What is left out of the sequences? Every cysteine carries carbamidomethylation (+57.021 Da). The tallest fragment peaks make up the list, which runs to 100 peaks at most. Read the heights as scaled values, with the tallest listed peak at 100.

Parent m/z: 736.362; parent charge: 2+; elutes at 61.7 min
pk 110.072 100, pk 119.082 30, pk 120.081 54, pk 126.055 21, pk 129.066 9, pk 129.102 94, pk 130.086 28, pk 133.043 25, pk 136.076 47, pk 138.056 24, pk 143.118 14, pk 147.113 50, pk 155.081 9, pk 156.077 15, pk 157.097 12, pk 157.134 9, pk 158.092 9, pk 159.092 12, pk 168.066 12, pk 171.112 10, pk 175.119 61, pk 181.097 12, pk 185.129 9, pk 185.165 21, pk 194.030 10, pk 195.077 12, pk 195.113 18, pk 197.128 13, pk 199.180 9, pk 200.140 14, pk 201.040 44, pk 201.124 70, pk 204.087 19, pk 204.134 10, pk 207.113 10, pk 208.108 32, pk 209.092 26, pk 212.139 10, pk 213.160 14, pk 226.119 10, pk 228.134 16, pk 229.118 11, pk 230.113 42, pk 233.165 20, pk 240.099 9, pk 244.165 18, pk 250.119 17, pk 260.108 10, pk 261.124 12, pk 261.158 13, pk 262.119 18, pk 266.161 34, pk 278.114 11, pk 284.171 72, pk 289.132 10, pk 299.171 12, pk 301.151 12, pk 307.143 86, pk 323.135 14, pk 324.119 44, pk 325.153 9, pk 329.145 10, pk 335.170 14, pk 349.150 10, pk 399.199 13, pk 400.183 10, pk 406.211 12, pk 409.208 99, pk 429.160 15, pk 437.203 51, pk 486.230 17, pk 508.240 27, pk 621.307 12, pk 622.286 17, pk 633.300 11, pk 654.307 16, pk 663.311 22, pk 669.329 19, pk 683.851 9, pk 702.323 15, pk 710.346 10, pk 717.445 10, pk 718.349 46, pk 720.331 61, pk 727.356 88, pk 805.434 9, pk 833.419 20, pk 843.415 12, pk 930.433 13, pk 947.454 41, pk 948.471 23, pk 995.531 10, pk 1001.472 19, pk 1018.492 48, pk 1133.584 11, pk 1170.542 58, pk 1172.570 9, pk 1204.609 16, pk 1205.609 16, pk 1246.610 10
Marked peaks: 110.072 (imm(H)); 120.081 (imm(F)); 129.102 (y1-H2O); 130.086 (y1-NH3); 147.113 (y1); 157.134 (internal IA-CO); 185.129 (internal IA); 200.140 (internal NI-CO); 201.124 (internal IS); 208.108 (b2-H2O); 209.092 (b2-NH3); 226.119 (b2); 228.134 (internal NI); 229.118 (internal DI); 266.161 (y2-H2O); 284.171 (y2); 299.171 (internal IAN); 323.135 (b3-H2O); 324.119 (b3-NH3); 399.199 (y3); 437.203 (b4-NH3); 486.230 (y4); 508.240 (b5-NH3); 622.286 (b6-NH3); 633.300 (y5); 654.307 (b12-H2O++); 663.311 (b12++); 702.323 (y6-H2O); 720.331 (y6); 727.356 (parent-H2O++); 833.419 (y7); 930.433 (y8-NH3); 947.454 (y8); 1001.472 (y9-NH3); 1018.492 (y9); 1170.542 (b11-H2O); 1246.610 (y11)
Top candidate: QPDIANISFSDHK (prob. 99%)
PTMs: none | Chemical formula: C64H98N18O22 | Calculated monoisotopic mass: 1470.7103 Da | Intensity explained: 51% | Species: Tenebrio molitor | Measured neutral mass: 1470.709 Da | Residues the ladder does not order: Q1-P2, D3-I4

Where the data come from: The sample was prepared from Tenebrio molitor. Sample conditions: material: ovary; time: 1 days post-eclosion. Enzymatic digestion was performed using trypsin. The instrument was Q Exactive HF, and the fragmentation method was HCD.